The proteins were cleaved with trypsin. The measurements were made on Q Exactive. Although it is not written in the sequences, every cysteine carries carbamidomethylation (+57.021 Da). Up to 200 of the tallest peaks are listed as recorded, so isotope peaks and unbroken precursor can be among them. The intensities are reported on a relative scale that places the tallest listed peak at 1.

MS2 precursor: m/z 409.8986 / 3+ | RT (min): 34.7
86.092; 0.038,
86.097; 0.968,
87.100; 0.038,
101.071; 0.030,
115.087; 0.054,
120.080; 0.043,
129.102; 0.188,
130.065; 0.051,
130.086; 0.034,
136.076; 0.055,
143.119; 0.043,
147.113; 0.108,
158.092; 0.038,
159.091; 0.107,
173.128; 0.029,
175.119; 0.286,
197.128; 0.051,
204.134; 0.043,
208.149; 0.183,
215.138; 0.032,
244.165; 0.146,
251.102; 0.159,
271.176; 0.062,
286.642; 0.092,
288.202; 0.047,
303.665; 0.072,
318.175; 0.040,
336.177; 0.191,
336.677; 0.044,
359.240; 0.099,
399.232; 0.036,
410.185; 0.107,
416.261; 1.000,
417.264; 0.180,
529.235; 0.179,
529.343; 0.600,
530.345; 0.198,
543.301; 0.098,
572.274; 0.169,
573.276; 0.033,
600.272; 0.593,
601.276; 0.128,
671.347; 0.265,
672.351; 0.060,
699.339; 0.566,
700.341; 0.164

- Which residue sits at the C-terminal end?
  Arginine (R).

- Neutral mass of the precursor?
  The value is 1226.674 Da, the product of (m/z − 1.00728) and 3.

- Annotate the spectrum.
  175.119 y1; 288.202 y2; 359.240 y3; 416.261 y4; 529.343 y5; 543.301 y10++; 529.235 b5; 600.272 b6; 699.339 b7; 158.092 y1-NH3; 271.176 y2-NH3; 399.232 y4-NH3; 115.087 a2; 572.274 a6; 671.347 a7; 86.097 immonium L/I; 87.100 immonium L/I 13C; 417.264 y4 13C; 530.345 y5 13C; 573.276 a6 13C; 601.276 b6 13C; 672.351 a7 13C; 700.341 b7 13C

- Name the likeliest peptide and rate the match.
  AADRDAVLGALR
Posterior probability: 0.99

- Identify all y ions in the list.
  y1, y2, y3, y4, y5 and y10.

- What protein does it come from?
  Phosphoribosylformylglycinamidine synthase (purL, A0ABD6PZG9, Burkholderia ubonensis), residues 996 to 1007.

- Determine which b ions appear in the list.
  b5, b6 and b7.

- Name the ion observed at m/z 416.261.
  The annotation at m/z 416.261 is y4, which stands for the last 4 residues (GALR), charge 1+.